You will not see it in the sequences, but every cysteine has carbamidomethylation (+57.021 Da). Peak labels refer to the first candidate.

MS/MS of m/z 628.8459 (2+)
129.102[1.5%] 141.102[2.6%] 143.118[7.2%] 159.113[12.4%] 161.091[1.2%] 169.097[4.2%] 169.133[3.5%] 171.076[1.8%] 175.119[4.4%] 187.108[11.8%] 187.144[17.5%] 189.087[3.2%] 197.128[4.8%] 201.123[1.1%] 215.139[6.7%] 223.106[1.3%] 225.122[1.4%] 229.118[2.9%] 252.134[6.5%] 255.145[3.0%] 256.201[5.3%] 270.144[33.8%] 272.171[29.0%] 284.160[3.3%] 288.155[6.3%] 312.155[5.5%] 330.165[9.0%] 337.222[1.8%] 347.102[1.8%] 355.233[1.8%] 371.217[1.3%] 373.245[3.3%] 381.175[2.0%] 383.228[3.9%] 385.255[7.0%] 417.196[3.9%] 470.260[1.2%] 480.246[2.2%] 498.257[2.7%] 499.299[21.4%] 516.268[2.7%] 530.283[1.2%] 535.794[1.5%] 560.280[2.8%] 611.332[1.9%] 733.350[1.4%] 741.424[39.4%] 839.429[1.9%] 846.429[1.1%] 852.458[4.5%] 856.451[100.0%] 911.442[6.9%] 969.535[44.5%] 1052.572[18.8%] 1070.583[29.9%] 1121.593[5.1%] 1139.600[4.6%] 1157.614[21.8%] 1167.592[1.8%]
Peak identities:
175.119,y1 +R
272.171,y2 +P
385.255,y3 +L
499.299,y4 +N
741.424,y6 +LE
371.217,y6++
856.451,y7 +D
969.535,y8 +L
1070.583,y9 +T
535.794,y9++
1157.614,y10 +S
187.108,b2 +VS
288.155,b3 +T
516.268,b5 +LD
255.145,y2-NH3
839.429,y7-NH3
1052.572,y9-H2O
1139.600,y10-H2O
169.097,b2-H2O
270.144,b3-H2O
383.228,b4-H2O
498.257,b5-H2O
159.113,a2
161.091,ST-CO internal
171.076,ST-H2O internal
187.144,TL-CO internal
189.087,ST internal
197.128,TL-H2O internal
201.123,LD-CO internal
215.139,TL internal
229.118,LD internal
312.155,TLD-H2O internal
330.165,TLD internal
417.196,STLD internal
470.260,LENL internal
Proposed sequence: VSTLDLENLPR, 99%
PTMs: none | Elemental formula: C54H93N15O19 | Precursor mass error: +0.0 ppm | Intensity explained: 87% | Cleavages seen: 9 of 10 | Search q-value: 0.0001 | Neutral mass: 1255.677 Da

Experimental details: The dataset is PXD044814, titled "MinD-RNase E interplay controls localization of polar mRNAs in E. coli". Species: Escherichia coli. Sample details: strain: chi1488 (minicell-producing); material: minicells (cell poles); extract: anti-GFP pull-down of MS2-GFP-bound RNA, on-bead tryptic digest. Cleaved with trypsin. Instrument of acquisition: Q Exactive Plus. Fragment peaks have been charge-reduced to 1+ wherever their charge could be determined.